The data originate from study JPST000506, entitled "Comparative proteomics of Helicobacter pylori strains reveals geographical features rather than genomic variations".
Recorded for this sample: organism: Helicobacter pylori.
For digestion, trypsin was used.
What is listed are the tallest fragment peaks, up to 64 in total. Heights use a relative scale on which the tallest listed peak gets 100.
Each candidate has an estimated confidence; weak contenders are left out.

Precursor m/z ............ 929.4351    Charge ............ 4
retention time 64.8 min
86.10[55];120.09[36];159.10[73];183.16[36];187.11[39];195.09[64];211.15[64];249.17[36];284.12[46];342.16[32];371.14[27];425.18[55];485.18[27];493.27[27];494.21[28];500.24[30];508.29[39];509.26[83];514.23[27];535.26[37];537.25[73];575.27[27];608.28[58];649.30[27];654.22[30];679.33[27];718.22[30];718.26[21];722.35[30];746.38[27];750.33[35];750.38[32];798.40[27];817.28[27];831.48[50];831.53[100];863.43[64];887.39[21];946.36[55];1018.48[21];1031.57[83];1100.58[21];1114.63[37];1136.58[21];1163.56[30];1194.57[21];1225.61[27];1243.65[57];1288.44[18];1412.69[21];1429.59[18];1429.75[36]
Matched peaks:
508.29,y4
831.53,y7
1031.57,y9
537.25,b5
608.28,b6
679.33,b7
750.33,b8
863.43,b9
1163.56,b11
1114.63,y10-CH4SO
1429.75,y12-CH4SO
722.35,a8
284.12,int(PEG)
Best hit: DGLNHAAAIWNPEGDM(+15.99)GDVEIWEM(+15.99)AEPLLYLGR
P(correct): 90%
PTMs: oxidation on M16 and oxidation on M24
Calculated monoisotopic mass: 3713.7130 Da
Bonds covered: 9 of 32
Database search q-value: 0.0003
Precursor neutral mass: 3713.711 Da